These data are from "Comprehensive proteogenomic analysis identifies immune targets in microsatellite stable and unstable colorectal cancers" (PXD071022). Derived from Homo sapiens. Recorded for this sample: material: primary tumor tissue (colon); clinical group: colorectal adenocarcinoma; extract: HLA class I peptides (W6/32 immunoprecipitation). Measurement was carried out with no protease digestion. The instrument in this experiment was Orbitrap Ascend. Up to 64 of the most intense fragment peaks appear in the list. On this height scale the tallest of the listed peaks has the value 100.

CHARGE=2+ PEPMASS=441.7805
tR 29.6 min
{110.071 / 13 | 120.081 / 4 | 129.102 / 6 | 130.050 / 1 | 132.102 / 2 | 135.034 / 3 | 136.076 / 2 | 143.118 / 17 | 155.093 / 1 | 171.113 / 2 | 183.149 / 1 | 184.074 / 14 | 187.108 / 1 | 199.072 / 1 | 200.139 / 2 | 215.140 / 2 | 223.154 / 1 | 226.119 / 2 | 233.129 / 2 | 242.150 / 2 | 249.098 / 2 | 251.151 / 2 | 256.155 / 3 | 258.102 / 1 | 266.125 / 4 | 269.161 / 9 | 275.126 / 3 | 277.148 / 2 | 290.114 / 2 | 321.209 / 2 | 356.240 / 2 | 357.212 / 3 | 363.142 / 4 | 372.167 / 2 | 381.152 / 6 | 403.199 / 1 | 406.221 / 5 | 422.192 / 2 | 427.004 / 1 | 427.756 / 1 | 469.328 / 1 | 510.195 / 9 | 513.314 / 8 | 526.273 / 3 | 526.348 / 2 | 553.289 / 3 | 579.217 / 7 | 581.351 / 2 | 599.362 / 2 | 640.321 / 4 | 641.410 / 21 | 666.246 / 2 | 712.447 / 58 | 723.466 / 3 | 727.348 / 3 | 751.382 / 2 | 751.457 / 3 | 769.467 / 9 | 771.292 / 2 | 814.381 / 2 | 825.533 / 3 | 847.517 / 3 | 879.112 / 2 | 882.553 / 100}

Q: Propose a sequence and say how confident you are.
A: GLAKRPGAL
Conf.: 99%
Also possible: none close

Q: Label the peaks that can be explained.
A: 132.10 y1, 143.12 a2, 171.11 b2, 226.12 int. PGA, 242.15 b3, 321.21 y6²⁺, 356.24 int. AKR, 357.21 y4, 469.33 int. LAKR, 513.31 y5, 526.35 b5, 641.41 y6, 712.45 y7, 723.47 a8, 751.46 b8, 825.53 y8, 882.55 prec
Probable co-eluting peptide: HQDESSSFHHL (3+), giving 266.13 b2, 269.16 y2, 381.15 b3, 406.22 y3, 510.20 b4, 553.29 y4, 640.32 y5, 727.35 y6, 771.29 b7, 814.38 y7